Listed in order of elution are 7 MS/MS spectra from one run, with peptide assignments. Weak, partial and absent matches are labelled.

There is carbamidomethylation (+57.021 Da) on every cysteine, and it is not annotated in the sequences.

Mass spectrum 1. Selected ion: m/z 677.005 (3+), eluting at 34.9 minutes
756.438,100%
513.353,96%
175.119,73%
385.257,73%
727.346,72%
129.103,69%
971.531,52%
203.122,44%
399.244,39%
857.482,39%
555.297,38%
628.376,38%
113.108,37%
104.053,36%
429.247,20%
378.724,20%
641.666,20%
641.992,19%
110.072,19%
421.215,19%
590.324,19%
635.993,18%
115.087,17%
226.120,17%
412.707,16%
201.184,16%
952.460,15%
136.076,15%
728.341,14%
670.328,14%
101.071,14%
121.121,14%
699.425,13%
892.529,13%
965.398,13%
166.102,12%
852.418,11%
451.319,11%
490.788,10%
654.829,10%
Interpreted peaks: 175.12: y(1); 385.26: y(3); 513.35: y(4); 628.38: y(5); 756.44: y(7); 378.72: y(7)^2; 857.48: y(8); 429.25: y(8)^2; 971.53: y(9); 226.12: int. PQ; 101.07: imm. Q; 104.05: imm. M
Matches: {"[Acetyl]-M[Oxidation]VMIQDGPQNTGADKPLR": "about even", "[Acetyl]-MVM[Oxidation]IQDGPQNTGADKPLR": "less likely"}
These differ only in where the modification sits.

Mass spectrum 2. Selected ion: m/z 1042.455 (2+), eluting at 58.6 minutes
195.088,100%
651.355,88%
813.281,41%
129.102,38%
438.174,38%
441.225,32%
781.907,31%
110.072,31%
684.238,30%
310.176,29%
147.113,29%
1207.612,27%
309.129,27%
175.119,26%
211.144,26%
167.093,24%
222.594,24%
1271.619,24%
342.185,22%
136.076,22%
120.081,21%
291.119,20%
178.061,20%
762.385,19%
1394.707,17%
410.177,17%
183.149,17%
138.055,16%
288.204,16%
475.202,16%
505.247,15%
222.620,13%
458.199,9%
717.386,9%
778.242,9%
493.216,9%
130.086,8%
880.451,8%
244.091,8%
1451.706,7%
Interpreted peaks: 147.11: y(1); 310.18: y(2); 651.36: y(5); 880.45: y(7); 1271.62: y(10); 195.09: b(2); 309.13: b(3); 438.17: b(4); 684.24: b(6); 813.28: b(7); 129.10: y(1)-18; 130.09: y(1)-17; 762.39: y(6)-17; 1207.61: y(10)-64; 291.12: b(3)-18; 167.09: a(2); 410.18: a(4); 183.15: int. PL-28; 211.14: int. PL; 244.09: int. NE; 342.19: int. PLM; 493.22: int. PM[Oxidation]FT; 505.25: int. PLMY; 110.07: imm. H; 120.08: imm. F; 136.08: imm. Y
Matches: {"GHNEMDEPM[Oxidation]FTQPLMYK": "almost certain"}
Modifications: oxidation on M9
Monoisotopic mass: 2082.8849 Da

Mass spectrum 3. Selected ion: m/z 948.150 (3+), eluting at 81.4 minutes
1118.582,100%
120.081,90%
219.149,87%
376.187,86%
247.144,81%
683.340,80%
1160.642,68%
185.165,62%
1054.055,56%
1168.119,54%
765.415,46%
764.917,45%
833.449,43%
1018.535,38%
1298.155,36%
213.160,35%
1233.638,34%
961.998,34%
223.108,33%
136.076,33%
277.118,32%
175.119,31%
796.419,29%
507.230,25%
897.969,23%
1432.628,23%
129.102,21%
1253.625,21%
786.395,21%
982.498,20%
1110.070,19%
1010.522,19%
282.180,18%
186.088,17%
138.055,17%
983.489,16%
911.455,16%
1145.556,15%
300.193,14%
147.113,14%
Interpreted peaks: 175.12: y(1); 1160.64: y(10); 764.92: y(13)^2; 833.45: y(14)^2; 897.97: y(15)^2; 962.00: y(16)^2; 1018.54: y(17)^2; 1054.06: y(18)^2; 1118.58: y(19)^2; 1168.12: y(20)^2; 1233.64: y(21)^2; 1298.16: y(22)^2; 247.14: b(2); 376.19: b(3); 507.23: b(4); 1110.07: y(19)-17^2; 219.15: a(2); 277.12: int. FE; 120.08: imm. F; 136.08: imm. Y; 765.42: y(13)^2 M+1
Matches: {"VFEMVEALQEHPRDPNQILIGYSR as its M+1 isotope": "highly likely"}
Modifications: none
Monoisotopic mass: 2840.4279 Da

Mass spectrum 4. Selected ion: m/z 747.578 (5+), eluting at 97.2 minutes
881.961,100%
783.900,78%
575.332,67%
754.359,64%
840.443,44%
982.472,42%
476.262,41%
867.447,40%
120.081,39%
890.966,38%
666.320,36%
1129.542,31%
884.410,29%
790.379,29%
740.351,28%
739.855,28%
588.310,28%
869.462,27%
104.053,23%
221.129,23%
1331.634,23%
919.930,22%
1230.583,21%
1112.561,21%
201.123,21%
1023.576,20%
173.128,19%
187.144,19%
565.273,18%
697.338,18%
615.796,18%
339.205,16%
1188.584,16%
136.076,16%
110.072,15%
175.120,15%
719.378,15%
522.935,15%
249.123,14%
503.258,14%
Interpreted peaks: 175.12: y(1); 503.26: y(4); 697.34: y(6); 754.36: y(7); 867.45: y(8); 982.47: y(9); 1129.54: y(10); 565.27: y(10)^2; 1230.58: y(11); 615.80: y(11)^2; 1331.63: y(12); 666.32: y(12)^2; 739.86: y(13)^2; 790.38: y(14)^2; 884.41: y(16)^2; 919.93: y(17)^2; 221.13: int. TF-28; 249.12: int. TF; 104.05: imm. M; 110.07: imm. H; 120.08: imm. F; 740.35: y(13)^2 M+1
Matches: {"[Acetyl]-LGQHVPTLHPTSEELTIAGMTFTTFDLGGHEQAR": "highly likely"}
Modifications: acetylation on the N-terminus
Monoisotopic mass: 3732.8206 Da

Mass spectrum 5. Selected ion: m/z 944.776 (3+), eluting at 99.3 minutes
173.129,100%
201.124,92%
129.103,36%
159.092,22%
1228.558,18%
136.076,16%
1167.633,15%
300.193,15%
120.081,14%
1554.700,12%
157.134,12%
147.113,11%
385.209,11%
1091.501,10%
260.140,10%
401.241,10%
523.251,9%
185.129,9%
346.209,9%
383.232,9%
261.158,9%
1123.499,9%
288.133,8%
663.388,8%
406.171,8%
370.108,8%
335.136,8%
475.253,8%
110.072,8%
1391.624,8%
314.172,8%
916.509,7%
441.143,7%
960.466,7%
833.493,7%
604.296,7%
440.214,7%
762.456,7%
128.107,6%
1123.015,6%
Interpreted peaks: 147.11: y(1); 346.21: y(3); 475.25: y(4); 604.30: y(5); 960.47: y(8); 1091.50: y(9); 1228.56: y(10); 1391.62: y(11); 1554.70: y(12); 1123.02: y(18)^2; 201.12: b(2); 300.19: b(3); 401.24: b(4); 129.10: y(1)-18; 383.23: b(4)-18; 173.13: a(2); 260.14: int. TW-28; 288.13: int. TW; 335.14: int. GNY; 406.17: int. GNYA; 110.07: imm. H; 136.08: imm. Y; 159.09: imm. W
Matches: {"SLVTWGNYAWVYYHMDQLEEAQK as its M+1 isotope": "highly likely", "SLVTWGN[Deamidated]YAWVYYHMDQLEEAQK": "less likely"}
Either deamidation, or the instrument picked a heavier isotope.
Modifications: none
Monoisotopic mass: 2830.3061 Da

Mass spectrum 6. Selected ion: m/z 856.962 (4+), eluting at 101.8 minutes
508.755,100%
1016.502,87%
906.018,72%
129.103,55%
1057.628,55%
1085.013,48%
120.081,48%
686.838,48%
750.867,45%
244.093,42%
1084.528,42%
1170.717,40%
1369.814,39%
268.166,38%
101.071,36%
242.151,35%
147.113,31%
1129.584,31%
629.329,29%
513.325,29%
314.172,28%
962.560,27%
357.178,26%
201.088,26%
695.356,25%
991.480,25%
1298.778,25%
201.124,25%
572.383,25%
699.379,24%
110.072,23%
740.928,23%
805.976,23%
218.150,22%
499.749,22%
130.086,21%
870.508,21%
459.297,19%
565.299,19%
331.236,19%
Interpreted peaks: 147.11: y(1); 218.15: y(2); 331.24: y(3); 459.30: y(4); 572.38: y(5); 1057.63: y(9); 1170.72: y(10); 1298.78: y(11); 1369.81: y(12); 805.98: y(14)^2; 870.51: y(15)^2; 906.02: y(16)^2; 962.56: y(17)^2; 699.38: b(6); 1016.50: b(9); 508.76: b(9)^2; 1129.58: b(10); 565.30: b(10)^2; 629.33: b(11)^2; 686.84: b(12)^2; 750.87: b(13)^2; 129.10: y(1)-18; 130.09: y(1)-17; 201.12: y(2)-17; 740.93: y(13)-17^2; 499.75: b(9)-18^2; 201.09: int. AE; 242.15: int. LQ; 244.09: int. QD; 314.17: int. IAE; 357.18: int. DLQ; 101.07: imm. Q
Matches: {"RKLDGETTDLQDQIAELQAQIDELKLQLAK as its M+1 isotope": "highly likely"}
Modifications: none
Monoisotopic mass: 3422.8257 Da

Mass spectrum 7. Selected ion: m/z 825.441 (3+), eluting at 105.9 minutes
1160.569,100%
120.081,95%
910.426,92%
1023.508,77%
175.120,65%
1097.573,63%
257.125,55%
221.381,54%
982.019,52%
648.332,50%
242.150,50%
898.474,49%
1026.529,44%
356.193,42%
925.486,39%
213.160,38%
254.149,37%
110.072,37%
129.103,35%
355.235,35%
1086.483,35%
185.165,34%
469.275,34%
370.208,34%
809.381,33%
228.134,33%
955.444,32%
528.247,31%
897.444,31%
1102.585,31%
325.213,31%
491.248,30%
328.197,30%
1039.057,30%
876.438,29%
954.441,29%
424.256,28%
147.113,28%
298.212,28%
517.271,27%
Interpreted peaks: 175.12: y(1); 517.27: y(4); 809.38: y(6); 910.43: y(7); 1023.51: y(8); 1160.57: y(9); 925.49: y(15)^2; 982.02: y(16)^2; 1102.59: y(19)^2; 228.13: int. AVG; 242.15: int. GAL; 298.21: int. ALL; 355.24: int. GALL; 491.25: int. LVYD; 110.07: imm. H
Matches: {"[Carbamyl]-GAVGALLVYDIAKHLTYENVER": "about even", "GAVGALLVYDIAK[Carbamyl]HLTYENVER": "less likely"}
These differ only in where the modification sits.

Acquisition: Taxon: Homo sapiens. Peptides were generated by digestion with trypsin. The method of fragmentation was HCD.